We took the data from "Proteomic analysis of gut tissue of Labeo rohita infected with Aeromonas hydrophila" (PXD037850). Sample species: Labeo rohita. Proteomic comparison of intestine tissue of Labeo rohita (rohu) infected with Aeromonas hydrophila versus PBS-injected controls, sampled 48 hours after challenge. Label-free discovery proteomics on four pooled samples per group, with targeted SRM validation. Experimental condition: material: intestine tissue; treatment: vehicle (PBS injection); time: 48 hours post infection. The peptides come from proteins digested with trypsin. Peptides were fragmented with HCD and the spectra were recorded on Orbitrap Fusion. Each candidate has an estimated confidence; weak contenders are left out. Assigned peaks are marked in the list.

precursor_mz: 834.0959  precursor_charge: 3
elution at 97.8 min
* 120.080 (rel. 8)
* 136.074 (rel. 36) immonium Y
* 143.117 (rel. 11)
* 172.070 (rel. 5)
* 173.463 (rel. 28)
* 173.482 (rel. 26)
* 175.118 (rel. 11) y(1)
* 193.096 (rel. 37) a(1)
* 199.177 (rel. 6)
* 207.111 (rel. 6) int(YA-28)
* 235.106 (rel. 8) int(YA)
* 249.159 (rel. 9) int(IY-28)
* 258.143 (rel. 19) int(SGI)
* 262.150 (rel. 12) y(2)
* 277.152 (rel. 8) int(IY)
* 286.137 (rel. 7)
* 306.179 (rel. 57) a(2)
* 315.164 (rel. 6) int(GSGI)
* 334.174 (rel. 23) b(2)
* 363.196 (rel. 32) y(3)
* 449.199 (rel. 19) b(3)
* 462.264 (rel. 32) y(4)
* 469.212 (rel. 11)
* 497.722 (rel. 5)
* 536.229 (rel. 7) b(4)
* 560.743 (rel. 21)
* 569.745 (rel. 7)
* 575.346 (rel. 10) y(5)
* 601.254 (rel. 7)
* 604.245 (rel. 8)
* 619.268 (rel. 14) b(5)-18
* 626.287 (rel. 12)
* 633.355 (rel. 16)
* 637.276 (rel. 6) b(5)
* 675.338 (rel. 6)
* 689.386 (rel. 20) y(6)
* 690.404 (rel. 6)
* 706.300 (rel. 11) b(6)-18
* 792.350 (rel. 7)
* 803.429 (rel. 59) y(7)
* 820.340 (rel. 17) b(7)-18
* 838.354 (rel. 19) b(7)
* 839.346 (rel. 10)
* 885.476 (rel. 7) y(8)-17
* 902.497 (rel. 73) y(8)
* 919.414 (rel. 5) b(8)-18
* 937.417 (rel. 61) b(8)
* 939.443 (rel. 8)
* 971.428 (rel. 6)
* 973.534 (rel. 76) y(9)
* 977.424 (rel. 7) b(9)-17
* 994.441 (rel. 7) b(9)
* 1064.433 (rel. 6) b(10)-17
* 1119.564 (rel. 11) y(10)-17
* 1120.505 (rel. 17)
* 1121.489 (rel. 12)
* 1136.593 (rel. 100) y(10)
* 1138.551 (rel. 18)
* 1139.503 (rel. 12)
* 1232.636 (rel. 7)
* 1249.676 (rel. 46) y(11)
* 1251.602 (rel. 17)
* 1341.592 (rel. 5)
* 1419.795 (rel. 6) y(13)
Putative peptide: [+57.0215]-YLDSTSNVGSGIIYAVNNIVTSR
Conf.: low